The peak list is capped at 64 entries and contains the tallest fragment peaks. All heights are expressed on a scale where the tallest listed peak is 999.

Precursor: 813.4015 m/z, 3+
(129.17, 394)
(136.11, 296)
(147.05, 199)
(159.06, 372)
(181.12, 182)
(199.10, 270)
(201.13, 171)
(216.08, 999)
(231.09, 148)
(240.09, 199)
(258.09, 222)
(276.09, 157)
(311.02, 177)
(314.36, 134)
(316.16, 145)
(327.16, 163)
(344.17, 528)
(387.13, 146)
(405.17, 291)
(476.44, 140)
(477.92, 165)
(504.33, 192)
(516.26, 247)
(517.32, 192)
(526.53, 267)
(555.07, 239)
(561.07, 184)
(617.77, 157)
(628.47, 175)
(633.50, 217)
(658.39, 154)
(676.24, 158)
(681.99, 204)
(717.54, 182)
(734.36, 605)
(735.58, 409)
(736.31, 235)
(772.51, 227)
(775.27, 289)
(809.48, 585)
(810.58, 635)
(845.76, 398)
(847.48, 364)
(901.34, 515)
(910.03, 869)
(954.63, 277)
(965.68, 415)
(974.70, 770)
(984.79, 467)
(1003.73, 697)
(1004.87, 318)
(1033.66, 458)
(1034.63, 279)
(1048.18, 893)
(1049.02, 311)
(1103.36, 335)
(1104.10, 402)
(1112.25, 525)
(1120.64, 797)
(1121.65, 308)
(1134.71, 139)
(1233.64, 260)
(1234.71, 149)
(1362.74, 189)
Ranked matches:
1. SQQFEQAADAELSWITETQKK (confidence 0.99)
Modified residues: none
Monoisotopic mass: 2437.1761 Da
Precursor mass error: +2.7 ppm
Bond coverage: 17 of 20
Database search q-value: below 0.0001
Species: Mus musculus
Precursor neutral mass: 2437.183 Da
Peak labels:
b2: 216.08
y18²⁺: 1048.18
y16²⁺: 910.03
y9: 1120.64
y17²⁺: 974.70
y14²⁺: 810.58
y6: 734.36
b3: 344.17
y19²⁺: 1112.25
y8: 1033.66
y15²⁺: 845.76
y1-H2O: 129.17
immonium W: 159.06
y7: 847.48
y9 iso1: 1121.65
y13²⁺: 775.27
y8 iso1: 1034.63
b2-NH3: 199.10
y10: 1233.64
y2-NH3: 258.09
y5: 633.50
y11²⁺: 681.99
y1: 147.05
y4: 504.33
y11: 1362.74
y9²⁺: 561.07
y12²⁺: 717.54
b3-NH3: 327.16
y10²⁺: 617.77
y10 iso1: 1234.71
a3: 316.16

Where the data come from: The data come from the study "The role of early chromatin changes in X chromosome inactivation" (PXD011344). The sample analysed here came from Mus musculus. Nuclear extracts, anti-FLAG M2 magnetic bead IP, on-bead trypsin/LysC digestion, C18 StageTip desalting; nano-LC on 50 cm C18 column, 100 min gradient, Orbitrap Fusion with HCD fragmentation and ion trap MS2; label-free quantification. Sample conditions: strain: TX1072 female embryonic stem cell line or derived clone; material: embryonic stem cell nuclear extract; extract: anti-FLAG immunoprecipitation, on-bead digest. Peptides were produced with trypsin as the protease. MS instrument: Orbitrap Fusion | fragmentation: HCD. The fragment scans are low resolution (about ±0.5 m/z).